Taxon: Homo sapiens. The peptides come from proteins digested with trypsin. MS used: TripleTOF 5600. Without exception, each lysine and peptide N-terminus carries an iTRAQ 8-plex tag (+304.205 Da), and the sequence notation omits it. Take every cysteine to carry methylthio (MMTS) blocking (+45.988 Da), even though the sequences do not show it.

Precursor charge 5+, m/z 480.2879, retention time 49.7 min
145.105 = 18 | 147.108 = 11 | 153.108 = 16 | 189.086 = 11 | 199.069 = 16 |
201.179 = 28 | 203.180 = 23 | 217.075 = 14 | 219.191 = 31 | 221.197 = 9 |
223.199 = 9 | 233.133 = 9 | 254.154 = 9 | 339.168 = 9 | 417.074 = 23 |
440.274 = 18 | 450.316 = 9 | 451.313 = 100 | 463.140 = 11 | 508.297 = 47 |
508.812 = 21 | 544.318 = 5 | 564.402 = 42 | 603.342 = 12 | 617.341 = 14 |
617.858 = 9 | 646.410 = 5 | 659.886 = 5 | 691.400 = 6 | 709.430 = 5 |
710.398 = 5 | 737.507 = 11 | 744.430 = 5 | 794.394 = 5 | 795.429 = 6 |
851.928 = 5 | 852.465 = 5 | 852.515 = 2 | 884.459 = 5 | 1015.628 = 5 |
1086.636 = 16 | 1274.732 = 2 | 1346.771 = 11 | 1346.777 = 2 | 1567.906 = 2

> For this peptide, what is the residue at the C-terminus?
K = lysine.

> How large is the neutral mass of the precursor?
2396.403 Da = 5 × (m/z − 1.00728).

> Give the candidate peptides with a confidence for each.
KYDAFLASESLIK (99%)

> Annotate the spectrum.
451.313	y1
508.297	b3 2+
564.402	y2
1086.636	b4
617.341	b5 2+
737.507	b1
709.430	b7 2+
744.430	b8-NH3 2+
852.465	b10-NH3 2+
1346.777	b6

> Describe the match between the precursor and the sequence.
Since the calculated m/z is 480.2889, the error works out to -2.2 ppm.